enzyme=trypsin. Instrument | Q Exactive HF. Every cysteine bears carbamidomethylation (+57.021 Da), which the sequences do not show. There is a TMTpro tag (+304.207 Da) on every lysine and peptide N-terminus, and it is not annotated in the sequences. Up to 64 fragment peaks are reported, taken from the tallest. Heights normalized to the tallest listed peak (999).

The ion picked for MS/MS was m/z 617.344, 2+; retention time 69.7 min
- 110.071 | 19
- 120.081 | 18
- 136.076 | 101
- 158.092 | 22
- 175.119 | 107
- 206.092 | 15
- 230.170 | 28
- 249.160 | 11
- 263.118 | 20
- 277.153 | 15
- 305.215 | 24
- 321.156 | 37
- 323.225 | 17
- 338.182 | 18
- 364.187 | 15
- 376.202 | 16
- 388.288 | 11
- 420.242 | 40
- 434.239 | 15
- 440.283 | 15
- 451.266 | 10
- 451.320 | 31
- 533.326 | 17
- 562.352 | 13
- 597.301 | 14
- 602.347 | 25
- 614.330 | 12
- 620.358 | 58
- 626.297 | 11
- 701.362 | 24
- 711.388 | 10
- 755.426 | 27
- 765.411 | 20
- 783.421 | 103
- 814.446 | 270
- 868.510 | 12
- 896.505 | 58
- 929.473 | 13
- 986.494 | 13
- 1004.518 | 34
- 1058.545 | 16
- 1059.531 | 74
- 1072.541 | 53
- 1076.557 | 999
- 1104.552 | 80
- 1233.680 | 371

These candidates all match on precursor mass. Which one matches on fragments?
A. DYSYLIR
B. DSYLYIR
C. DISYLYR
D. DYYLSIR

Choice C (DISYLYR). b and y ions with a match: 3 for A, 5 for B, 11 for C and 3 for D.

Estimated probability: 0.99
Annotation:
y1 175.119
y2 338.182
y3 451.266
y4 614.330
y5 701.362
y6 814.446
b1 420.242
b2 533.326
b3 620.358
b4 783.421
b5 896.505
y1-NH3 158.092
y2-NH3 321.156
y3-NH3 434.239
y4-NH3 597.301
b3-H2O 602.347
b4-H2O 765.411
a4 755.426
a5 868.510
p 1233.680
int ISY 364.187
imm(Y) 136.076
whole tag 305.215